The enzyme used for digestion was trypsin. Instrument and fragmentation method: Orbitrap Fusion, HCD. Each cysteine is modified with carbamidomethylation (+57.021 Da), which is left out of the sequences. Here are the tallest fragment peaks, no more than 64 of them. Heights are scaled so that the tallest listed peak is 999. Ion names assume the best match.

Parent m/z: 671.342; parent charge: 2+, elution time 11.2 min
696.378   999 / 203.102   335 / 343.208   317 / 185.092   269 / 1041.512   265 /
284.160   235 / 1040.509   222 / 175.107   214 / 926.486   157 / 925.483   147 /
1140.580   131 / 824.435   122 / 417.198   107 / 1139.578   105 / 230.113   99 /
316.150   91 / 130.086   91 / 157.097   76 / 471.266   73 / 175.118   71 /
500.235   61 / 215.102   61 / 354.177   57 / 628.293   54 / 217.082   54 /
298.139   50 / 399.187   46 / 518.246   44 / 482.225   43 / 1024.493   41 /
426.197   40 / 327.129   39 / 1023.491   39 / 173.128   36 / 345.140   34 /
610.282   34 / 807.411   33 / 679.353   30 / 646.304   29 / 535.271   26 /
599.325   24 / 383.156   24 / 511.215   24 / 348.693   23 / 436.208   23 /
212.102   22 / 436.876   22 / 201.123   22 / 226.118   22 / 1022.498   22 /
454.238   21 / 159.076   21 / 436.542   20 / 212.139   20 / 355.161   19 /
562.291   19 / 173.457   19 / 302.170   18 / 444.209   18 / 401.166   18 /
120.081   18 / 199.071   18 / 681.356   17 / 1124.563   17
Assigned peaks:
  173.128 int(TV-28)
  175.107 a2
  175.118 y1
  185.092 b2-18
  199.071 int(DT-18)
  201.123 int(TV)
  203.102 b2
  212.102 int(TQ-18)
  215.102 int(VD)
  217.082 int(DT)
  226.118 int(QP)
  230.113 int(TQ)
  284.160 b3-18
  298.139 int(TVD-18)
  302.170 b3
  316.150 int(TVD)
  327.129 int(DTQ-18)
  343.208 y3
  345.140 int(DTQ)
  348.693 y6^2
  354.177 int(QPQ)
  399.187 b4-18
  417.198 b4
  444.209 int(VDTQ)
  454.238 y4-17
  471.266 y4
  500.235 b5-18
  518.246 b5
  599.325 y5
  628.293 b6-18
  646.304 b6
  679.353 y6-17
  696.378 y6
  807.411 y7-17
  824.435 y7
  925.483 y8
  926.486 y8 13C
  1022.498 y9-18
  1023.491 y9-17
  1024.493 y9-17 13C
  1040.509 y9
  1041.512 y9 13C
  1139.578 y10
  1140.580 y10 13C
Possible sequences:
#1 TTVDTQPQQPAR [0.99]
Formula: C55H92N18O21; Monoisotopic mass: 1340.6684 Da; Intensity explained: 89%; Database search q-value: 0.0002